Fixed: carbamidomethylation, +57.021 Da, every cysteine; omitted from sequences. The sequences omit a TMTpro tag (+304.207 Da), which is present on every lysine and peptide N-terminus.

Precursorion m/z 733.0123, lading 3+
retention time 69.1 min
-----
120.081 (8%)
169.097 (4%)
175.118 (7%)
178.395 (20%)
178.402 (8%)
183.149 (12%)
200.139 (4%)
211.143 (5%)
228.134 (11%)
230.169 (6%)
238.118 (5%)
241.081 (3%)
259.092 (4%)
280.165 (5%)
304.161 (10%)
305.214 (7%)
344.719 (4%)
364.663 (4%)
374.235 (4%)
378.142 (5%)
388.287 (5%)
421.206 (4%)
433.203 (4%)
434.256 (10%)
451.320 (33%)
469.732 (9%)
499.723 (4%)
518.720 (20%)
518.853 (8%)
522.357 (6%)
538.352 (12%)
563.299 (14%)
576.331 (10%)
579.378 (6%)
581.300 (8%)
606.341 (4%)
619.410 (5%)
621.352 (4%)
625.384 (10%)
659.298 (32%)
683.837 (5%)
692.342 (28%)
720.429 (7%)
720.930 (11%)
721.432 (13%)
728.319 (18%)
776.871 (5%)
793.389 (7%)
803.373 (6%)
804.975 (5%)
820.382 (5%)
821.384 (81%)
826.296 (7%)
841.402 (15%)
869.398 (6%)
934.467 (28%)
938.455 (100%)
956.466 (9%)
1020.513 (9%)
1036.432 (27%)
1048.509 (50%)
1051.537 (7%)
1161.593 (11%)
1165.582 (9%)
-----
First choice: EEEELNLPIS[+79.9663]PEEER, 99%
Mods: phosphorylation on S10; Matched intensity: 70%; Cleavages seen: 12 of 14; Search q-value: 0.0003; Source protein: Tight junction-associated protein 1 (TJAP1, Q5JTD0); Location: 482-496; Measured neutral mass: 2196.015 Da
Interpreted peaks: y1 175.118; internal LP-CO 183.149; internal LN-CO 200.139; internal LP 211.143; internal LN 228.134; internal EE-H2O 241.081; internal EE 259.092; y2 304.161; intact tag 305.214; y6-H3PO4 2+ 364.663; internal PIS[+79.9663] 378.142; y7-H3PO4 2+ 421.206; y3 433.203; b1 434.256; y8-H3PO4 2+ 469.732; y8 2+ 518.720; b2 563.299; y5 659.298; b3 692.342; y6-H3PO4 728.319; a4 793.389; b4-H2O 803.373; b4 821.384; y6 826.296; y7-H3PO4 841.402; b5 934.467; y8-H3PO4 938.455; a6 1020.513; y8 1036.432; b6 1048.509; y9-H3PO4 1051.537; b7 1161.593; y10-H3PO4 1165.582

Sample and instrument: Origin (species): Homo sapiens. Sample conditions: extract: phosphopeptide enrichment (Fe-NTA). Proteins were proteolysed with trypsin. The mass spectrometer used was Orbitrap Fusion Lumos, with HCD as the fragmentation method.